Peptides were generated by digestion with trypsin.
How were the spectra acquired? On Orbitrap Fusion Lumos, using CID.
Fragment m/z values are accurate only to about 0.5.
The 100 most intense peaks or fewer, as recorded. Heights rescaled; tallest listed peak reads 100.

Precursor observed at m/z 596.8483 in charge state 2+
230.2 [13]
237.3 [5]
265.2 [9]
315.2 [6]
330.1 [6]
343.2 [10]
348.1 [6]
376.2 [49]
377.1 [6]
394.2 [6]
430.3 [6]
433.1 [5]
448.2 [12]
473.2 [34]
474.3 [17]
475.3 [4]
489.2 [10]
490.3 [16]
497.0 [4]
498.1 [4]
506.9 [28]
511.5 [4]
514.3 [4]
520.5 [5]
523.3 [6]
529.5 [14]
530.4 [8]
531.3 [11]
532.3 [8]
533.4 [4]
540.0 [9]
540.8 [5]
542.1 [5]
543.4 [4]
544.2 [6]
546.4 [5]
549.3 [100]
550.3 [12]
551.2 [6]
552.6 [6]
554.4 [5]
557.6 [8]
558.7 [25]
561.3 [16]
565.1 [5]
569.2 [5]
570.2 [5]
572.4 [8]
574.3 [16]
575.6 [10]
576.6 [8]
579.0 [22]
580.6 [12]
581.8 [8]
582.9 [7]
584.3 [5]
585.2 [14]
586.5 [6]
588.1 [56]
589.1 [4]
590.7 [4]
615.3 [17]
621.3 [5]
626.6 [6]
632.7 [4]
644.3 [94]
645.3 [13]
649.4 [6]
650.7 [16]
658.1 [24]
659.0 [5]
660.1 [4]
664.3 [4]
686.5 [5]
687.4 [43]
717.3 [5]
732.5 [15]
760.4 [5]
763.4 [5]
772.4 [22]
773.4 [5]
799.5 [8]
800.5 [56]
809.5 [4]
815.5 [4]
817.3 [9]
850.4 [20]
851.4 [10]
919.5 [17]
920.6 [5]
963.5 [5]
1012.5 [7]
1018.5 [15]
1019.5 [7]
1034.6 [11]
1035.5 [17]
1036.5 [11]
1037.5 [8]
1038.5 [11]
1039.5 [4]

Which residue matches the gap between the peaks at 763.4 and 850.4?
The spacing of 87.0 matches serine (S), whose residue mass is 87.0.

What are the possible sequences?
(+229.16)-LSVDQFVR - 99%

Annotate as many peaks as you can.
m/z 549.3: y4
m/z 664.3: y5
m/z 763.4: y6
m/z 850.4: y7
m/z 343.2: b1
m/z 430.3: b2
m/z 644.3: b4
m/z 772.4: b5
m/z 919.5: b6
m/z 1018.5: b7
m/z 315.2: a1
m/z 588.1: p-H2O(2+)
m/z 550.3: y4 13C
m/z 645.3: b4 13C
m/z 773.4: b5 13C
m/z 851.4: y7 13C
m/z 920.6: b6 13C
m/z 1019.5: b7 13C

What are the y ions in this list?
y4, y5, y6 and y7.

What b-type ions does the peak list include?
b1, b2, b4, b5, b6 and b7.